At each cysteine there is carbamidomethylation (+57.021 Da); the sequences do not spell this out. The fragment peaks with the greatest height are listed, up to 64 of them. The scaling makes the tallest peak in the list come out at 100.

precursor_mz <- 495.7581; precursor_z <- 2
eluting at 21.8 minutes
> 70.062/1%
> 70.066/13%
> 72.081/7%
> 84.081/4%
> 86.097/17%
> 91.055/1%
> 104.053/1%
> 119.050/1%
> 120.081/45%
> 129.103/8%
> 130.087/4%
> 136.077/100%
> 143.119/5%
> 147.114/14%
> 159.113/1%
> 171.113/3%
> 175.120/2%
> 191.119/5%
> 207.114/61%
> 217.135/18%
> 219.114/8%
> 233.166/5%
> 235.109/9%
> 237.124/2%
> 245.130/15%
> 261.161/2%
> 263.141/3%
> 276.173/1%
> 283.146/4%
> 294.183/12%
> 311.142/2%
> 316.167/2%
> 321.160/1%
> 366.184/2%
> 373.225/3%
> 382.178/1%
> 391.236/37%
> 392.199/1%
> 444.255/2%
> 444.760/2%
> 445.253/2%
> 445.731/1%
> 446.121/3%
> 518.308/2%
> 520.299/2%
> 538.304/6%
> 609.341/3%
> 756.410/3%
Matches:
1. AYFAFPFK (99%)
Mods: none
Calculated monoisotopic mass: 989.5011 Da
Precursor error: +0.6 ppm
Explained intensity: 86%
Backbone bonds with an ion: 6 of 7
Order not shown by the fragments: A1-Y2
Assignments:
mz,ion
70.07,immonium P
84.08,immonium K-NH3
120.08,immonium F
129.10,y1-H2O
130.09,y1-NH3
136.08,immonium Y
147.11,y1
191.12,int(FA-CO)
207.11,a2
217.14,int(FP-CO)
219.11,int(FA)
235.11,b2
245.13,int(FP)
276.17,y2-H2O
283.15,int(YF-CO)
294.18,y2
311.14,int(YF)
316.17,int(AFP)
366.18,int(FAF)
373.23,y3-H2O
382.18,b3
391.24,y3
392.20,int(FPF)
520.30,y4-H2O
538.30,y4
609.34,y5
756.41,y6

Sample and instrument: The digest was prepared with trypsin. Instrument: Q Exactive; fragmentation: HCD.